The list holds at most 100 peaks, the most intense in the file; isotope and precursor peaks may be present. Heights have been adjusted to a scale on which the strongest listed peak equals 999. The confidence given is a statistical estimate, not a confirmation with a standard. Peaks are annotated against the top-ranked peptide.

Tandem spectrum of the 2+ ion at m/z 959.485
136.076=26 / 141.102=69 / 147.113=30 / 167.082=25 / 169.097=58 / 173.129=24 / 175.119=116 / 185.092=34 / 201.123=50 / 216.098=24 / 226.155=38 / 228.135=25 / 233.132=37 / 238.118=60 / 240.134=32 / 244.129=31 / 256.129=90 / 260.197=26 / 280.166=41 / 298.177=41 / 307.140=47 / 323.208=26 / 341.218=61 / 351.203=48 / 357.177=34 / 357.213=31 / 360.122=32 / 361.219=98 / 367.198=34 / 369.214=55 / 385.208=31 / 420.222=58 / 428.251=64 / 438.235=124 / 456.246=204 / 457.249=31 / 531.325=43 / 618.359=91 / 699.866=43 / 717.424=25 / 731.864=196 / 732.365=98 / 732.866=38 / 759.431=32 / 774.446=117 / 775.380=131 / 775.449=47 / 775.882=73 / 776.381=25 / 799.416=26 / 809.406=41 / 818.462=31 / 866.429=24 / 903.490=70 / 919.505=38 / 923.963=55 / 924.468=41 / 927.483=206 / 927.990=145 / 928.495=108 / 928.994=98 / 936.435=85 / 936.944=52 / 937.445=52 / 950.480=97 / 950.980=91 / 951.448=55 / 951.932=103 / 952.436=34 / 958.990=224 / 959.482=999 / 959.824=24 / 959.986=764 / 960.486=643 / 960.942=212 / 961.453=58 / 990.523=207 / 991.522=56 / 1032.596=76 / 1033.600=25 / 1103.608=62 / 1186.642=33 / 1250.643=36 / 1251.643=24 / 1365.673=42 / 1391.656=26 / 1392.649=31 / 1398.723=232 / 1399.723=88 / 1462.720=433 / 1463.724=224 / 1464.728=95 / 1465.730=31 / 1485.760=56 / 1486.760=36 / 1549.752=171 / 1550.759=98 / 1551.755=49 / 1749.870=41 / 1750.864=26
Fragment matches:
  175.12 y1
  361.22 y3
  531.33 y5
  618.36 y6
  717.42 y7
  774.45 y8
  903.49 y9
  990.52 y10
  1103.61 y11
  1250.64 y12
  1365.67 y13
  1462.72 y14
  731.86 y14^2
  1549.75 y15
  775.38 y15^2
  1749.87 y17
  923.96 y18^2
  169.10 b2
  256.13 b3
  369.21 b4
  456.25 b5
  1186.64 y12-CH4SO
  1398.72 y14-CH4SO
  699.87 y14-CH4SO^2
  1485.76 y15-CH4SO
  866.43 y17-H2O^2
  238.12 b3-H2O
  351.20 b4-H2O
  438.24 b5-H2O
  141.10 a2
  228.14 a3
  341.22 a4
  428.25 a5
  927.48 p-CH4SO^2
  950.48 p-H2O^2
  959.48 p^2
  167.08 internal-PS-H2O
  173.13 internal-SL-CO
  185.09 internal-PS
  201.12 internal-SL
  244.13 internal-GVS
  280.17 internal-PSL-H2O
  298.18 internal-PSL
  357.21 internal-VSAV
  360.12 internal-PDM[Oxidation]
  385.21 internal-PSLS
  457.25 b5 M+1
  732.37 y14^2 M+1
  732.87 y14^2 M+2
  775.45 y8 M+1
  775.88 y15^2 M+1
  776.38 y15^2 M+2
  924.47 y18^2 M+1
  927.99 p-CH4SO^2 M+1
  928.50 p-CH4SO^2 M+2
  928.99 p-CH4SO^2 M+3
  950.98 p-H2O^2 M+1
  959.99 p^2 M+1
  960.49 p^2 M+2
  991.52 y10 M+1
  1251.64 y12 M+1
  1399.72 y14-CH4SO M+1
  1463.72 y14 M+1
  1464.73 y14 M+2
  1465.73 y14 M+3
  1486.76 y15-CH4SO M+1
  1550.76 y15 M+1
  1551.76 y15 M+2
  1750.86 y17 M+1
Peptide call: APSLSPDM[Oxidation]ISEGVSAVSVR
Conf.: 99%
Close rivals: n/a
Mods: oxidation on M8; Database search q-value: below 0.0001; Measured neutral mass: 1916.955 Da; Order taken from the database: A15-V16, S17-V18

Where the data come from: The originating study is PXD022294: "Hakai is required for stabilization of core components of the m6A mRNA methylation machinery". Organism of origin: Drosophila melanogaster. Sample details: strain: S2R+; material: cells; genotype: control knockdown (lacZ dsRNA). The sample was digested using trypsin. Instrument: Q Exactive Plus (fragmentation by HCD).